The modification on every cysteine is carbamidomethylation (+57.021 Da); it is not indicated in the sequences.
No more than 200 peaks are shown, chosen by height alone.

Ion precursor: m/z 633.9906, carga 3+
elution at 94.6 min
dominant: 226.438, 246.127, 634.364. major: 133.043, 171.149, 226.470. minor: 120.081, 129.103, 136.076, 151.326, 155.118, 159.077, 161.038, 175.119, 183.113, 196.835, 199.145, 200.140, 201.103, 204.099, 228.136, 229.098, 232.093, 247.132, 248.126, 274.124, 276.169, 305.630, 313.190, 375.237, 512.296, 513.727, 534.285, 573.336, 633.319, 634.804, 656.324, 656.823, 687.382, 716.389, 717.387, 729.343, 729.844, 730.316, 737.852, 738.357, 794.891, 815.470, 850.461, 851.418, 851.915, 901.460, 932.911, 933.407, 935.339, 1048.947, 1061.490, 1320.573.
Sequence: VVNLYEDDHKNPTVTR (99%)
PTMs: none
Molecular formula: C82H130N24O28
Explained intensity: 27%
Bond coverage: 11 of 15
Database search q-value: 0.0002
From protein: Pappalysin-1 (PAPPA, Q13219)
Measured neutral mass: 1898.950 Da
Marked peaks:
ion	m/z
immonium Y	136.076
a(2)	171.149
y(1)	175.119
b(2)	199.145
y(2)	276.169
b(3)	313.190
y(3)	375.237
y(9)++	534.285
y(5)	573.336
y(11)++	656.324
y(11)++ isotope	656.823
y(6)	687.382
y(12)-NH3++	729.343
y(12)-NH3++ isotope	729.844
y(12)++	737.852
y(12)++ isotope	738.357
y(7)	815.470
y(14)++	851.418
y(14)++ isotope	851.915

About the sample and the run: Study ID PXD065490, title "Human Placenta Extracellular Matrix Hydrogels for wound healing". Species: Homo sapiens. Protein cleavage by trypsin. Instrument of acquisition: Orbitrap Exploris 480.